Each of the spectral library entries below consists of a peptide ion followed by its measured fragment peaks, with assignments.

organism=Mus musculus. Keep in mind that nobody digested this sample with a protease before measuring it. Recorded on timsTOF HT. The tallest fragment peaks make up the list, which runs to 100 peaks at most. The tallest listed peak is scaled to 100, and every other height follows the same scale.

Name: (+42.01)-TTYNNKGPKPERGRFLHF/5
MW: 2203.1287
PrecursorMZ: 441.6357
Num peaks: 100
303.148 12 y2
344.163 15
347.197 9
414.234 9
419.429 8
429.234 7
434.433 7
434.635 8
435.430 7
445.490 7
450.002 7
462.265 7
466.931 7
479.507 7
480.936 9 y12^3
481.268 11 y12^3+i
483.279 8
484.766 17
486.198 17
491.017 8
494.284 7
497.258 7
497.276 11
497.775 11
509.942 8
511.769 8
517.620 8
523.640 14 y13^3
523.958 8
538.955 12
544.633 14
544.954 14
545.309 9
545.622 8
550.974 21
551.638 7
551.645 10
555.962 14
556.308 15
558.967 7
559.305 15
559.319 8
561.985 10
562.316 14
565.644 11
567.646 7
571.300 20 y9-NH3^2
577.646 8
578.836 9
579.814 33 y9^2
580.315 40 y9^2+i
583.978 8
588.314 12
588.638 7
588.986 7
593.988 22
594.323 49
595.848 14
598.298 7
598.992 7
599.664 23 y15^3
599.994 34 y15^3+i
603.986 10
604.998 15
605.993 9
624.360 24
638.359 13
638.863 22
639.353 11
643.856 10 y10^2
643.866 25
645.367 14
647.381 7
647.863 7
648.013 7
648.366 9
654.335 9
654.354 17
683.871 9 y11-NH3^2
688.409 7
692.391 35 y11^2
693.893 20
702.410 11
712.383 8 y12-NH3^2
712.408 8
720.881 13
720.901 100 y12^2
726.885 11
734.418 8
760.893 12
776.435 11 y6
784.939 8 y13^2
784.952 12
785.440 12 y13^2+i
794.436 7
833.447 8 y14-NH3^2
833.459 7
841.976 9 y14^2
842.963 10
898.982 7 y15^2
Confidence: almost certain, 99%

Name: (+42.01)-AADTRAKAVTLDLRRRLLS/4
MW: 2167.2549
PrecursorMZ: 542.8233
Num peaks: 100
324.709 3
434.743 4
436.624 6
448.283 4
449.764 5
450.762 4
457.307 19 y7^2
457.807 30
463.794 4
465.620 5
468.045 8 y16^4
468.309 10
469.730 4
471.628 6 y12^3
478.253 4
488.044 5
490.849 4
500.566 4
506.275 3
506.810 3
510.060 4
514.326 5 y13^3
514.562 10 y18^4
514.810 20 y18^4+i
515.077 6
515.301 4
515.319 5
521.562 4
523.807 4
527.821 3
532.327 4
532.575 4
532.821 13
534.568 3
538.317 9 p-H2O^4
538.326 3
538.574 7 p-NH3^4
538.821 24
539.073 21
561.147 3
561.329 4
571.870 3
572.318 3
576.003 3
579.964 4
580.320 4
590.374 4
592.315 4
604.388 3
610.041 3
614.366 4
617.309 3
617.703 4
617.723 5
618.045 6
618.384 11
621.886 11 y10^2
622.370 3
622.899 3
623.721 24 y16^3
627.385 4 y5-NH3
628.307 3 b6
628.314 3
628.339 18 b12^2
642.061 5
642.711 4
643.354 4
645.070 3
650.304 4
650.719 4 b17^3
652.070 3
656.056 9
656.736 3
656.761 4
662.068 39 y17^3
662.083 4
662.717 3
665.407 3
668.208 3
671.417 10 y11^2
672.082 3
679.725 3
679.739 15
680.074 27
681.423 5
685.087 3
685.746 100 y18^3
686.433 5
686.778 4
687.680 3
690.076 8
690.084 3
695.872 3
697.924 10 y12-H2O^2
706.928 4
706.943 12 y12^2
756.400 7 b7
791.469 3
797.499 3 y14-H2O^2
921.281 3
Confidence: almost certain, 99%

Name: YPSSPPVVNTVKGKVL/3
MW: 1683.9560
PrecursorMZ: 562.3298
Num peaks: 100
199.267 1
282.148 5 int(SPP)
312.150 3
361.147 6
365.262 6
373.557 5
381.214 4 int(SPPV)
383.896 2
386.607 2
392.023 14
392.117 3
395.113 2
411.934 9
422.897 8
461.692 13
462.084 5
468.242 4
489.088 11
494.301 7
497.826 6
507.978 12
508.634 9
508.640 9
508.974 10
510.340 2
510.813 6
512.228 4
512.356 2
514.232 4 b5-H2O
524.980 8
532.193 10
532.243 6 b5
538.889 5
545.330 10
552.340 9
554.647 2
556.646 6 p-NH3^3
564.159 12
565.298 10 int(PSSPPV)
567.294 6
582.371 7
594.556 9
598.310 7
603.392 7
603.862 11
603.871 8
604.383 12
614.217 8
617.387 13 y12-NH3^2
625.898 100 y12^2
626.407 15
626.817 12
626.919 9
630.285 5
631.583 7
636.234 3
637.401 7
647.890 10
651.318 9
660.828 10
669.411 4 y13^2
669.421 8
677.591 4
681.320 5
683.734 21
686.900 7
688.761 9
689.380 7
693.330 4
707.613 2
708.408 6
712.929 14 y14^2
716.682 2
727.438 6
727.919 7
728.371 7 b7
744.498 7 y7
746.517 6
761.953 5
768.990 3
771.422 6
775.365 4
777.436 4 b15^2
777.948 5
778.187 5
780.386 4
858.547 5 y8
861.832 9
908.465 7
912.585 4
914.972 7
929.090 4
932.937 7
958.605 4
1004.622 4
1024.500 5 b10-H2O
1040.666 4
1122.705 2
1138.707 3
1153.740 8 y11
Confidence: almost certain, 99%